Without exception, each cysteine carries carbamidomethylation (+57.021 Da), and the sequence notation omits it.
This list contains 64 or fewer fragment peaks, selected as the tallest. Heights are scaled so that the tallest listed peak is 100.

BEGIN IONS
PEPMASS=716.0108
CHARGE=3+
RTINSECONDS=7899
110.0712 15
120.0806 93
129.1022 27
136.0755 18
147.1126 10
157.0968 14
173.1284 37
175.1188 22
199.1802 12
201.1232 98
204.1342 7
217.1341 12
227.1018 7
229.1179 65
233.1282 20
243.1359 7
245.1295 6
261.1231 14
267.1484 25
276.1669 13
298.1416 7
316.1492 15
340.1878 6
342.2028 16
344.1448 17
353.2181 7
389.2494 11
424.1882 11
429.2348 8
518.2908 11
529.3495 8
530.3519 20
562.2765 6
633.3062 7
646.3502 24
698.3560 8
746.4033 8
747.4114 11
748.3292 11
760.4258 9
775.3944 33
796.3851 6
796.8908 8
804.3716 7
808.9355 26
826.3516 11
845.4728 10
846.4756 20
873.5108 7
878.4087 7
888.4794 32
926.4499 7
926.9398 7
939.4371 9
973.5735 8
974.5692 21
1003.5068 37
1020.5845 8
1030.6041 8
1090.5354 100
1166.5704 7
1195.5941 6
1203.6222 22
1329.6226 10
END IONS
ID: FFPYYVYNIIGGLDEEGK plus a sodium ion in place of a proton (+21.982 Da), site not determined - 0.40
Annotated peaks:
mz,ion
120.0806,F immonium
129.1022,y1-H2O
267.1484,a2
136.0755,Y immonium
826.3516,y8
147.1126,y1
1329.6226,y12
939.4371,y9
796.8908,y14 2+ M+1
204.1342,y2
926.4499,y16 2+
1166.5704,y11
796.3851,y14 2+

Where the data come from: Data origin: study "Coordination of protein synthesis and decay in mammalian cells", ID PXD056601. The sample material stems from Mus musculus. Proteins were digested with trypsin. For these measurements the instrument was Orbitrap Exploris 480 and fragmentation was done by HCD.